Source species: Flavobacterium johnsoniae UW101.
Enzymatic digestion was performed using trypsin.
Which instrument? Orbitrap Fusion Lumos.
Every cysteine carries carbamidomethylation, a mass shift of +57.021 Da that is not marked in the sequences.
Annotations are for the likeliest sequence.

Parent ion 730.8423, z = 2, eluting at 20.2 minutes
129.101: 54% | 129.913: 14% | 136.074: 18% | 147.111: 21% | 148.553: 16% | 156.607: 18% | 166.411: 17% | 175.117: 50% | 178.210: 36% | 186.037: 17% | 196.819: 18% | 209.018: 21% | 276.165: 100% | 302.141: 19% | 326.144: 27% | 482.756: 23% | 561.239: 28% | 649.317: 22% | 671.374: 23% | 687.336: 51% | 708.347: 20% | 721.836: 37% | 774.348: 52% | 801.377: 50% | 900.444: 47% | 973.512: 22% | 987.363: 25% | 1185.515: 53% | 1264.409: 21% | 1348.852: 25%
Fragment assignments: 175.117 -> y1 +R, 276.165 -> y2 +T, 687.336 -> y6, 801.377 -> y7 +N, 900.444 -> y8 +V, 561.239 -> b4, 774.348 -> b6 +VN, 1185.515 -> b10, 326.144 -> b3-NH3, 721.836 -> p-H2O²⁺
Putative peptide: GREW(diox)VNPQGETR, 0.40
Precursor neutral mass: 1459.670 Da